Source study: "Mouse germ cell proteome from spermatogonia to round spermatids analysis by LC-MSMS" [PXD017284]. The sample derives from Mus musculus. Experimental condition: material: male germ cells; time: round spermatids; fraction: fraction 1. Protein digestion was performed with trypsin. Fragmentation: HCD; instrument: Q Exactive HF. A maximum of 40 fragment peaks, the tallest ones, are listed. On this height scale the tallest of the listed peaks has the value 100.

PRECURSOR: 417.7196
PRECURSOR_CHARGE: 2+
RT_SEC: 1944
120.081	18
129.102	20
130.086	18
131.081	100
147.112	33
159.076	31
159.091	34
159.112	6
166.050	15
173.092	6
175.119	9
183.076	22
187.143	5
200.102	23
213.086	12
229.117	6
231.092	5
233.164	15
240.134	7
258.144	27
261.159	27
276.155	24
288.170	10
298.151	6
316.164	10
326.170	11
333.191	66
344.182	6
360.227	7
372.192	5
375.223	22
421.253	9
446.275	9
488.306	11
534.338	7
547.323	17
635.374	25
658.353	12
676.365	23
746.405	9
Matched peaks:
y1: 147.11
y2: 333.19
y3: 446.28
y4: 547.32
y5: 676.37
b2: 159.08
y1-H2O: 129.10
y1-NH3: 130.09
y2-NH3: 316.16
y5-H2O: 658.35
a2: 131.08
internal-ETI-H2O: 326.17
internal-ETI: 344.18
imm W: 159.09
Top hit: SAETIWK 0.99
Modifications: none
Formula: C38H59N9O12
Theoretical neutral mass: 833.4283 Da
Precursor mass error: -4.4 ppm
Matched intensity: 54%
Backbone bonds with an ion: 5 of 6
From protein: L-lactate dehydrogenase (Ldhal6b, Q8BVP2)
Location: 369-375
Observed mass: 833.425 Da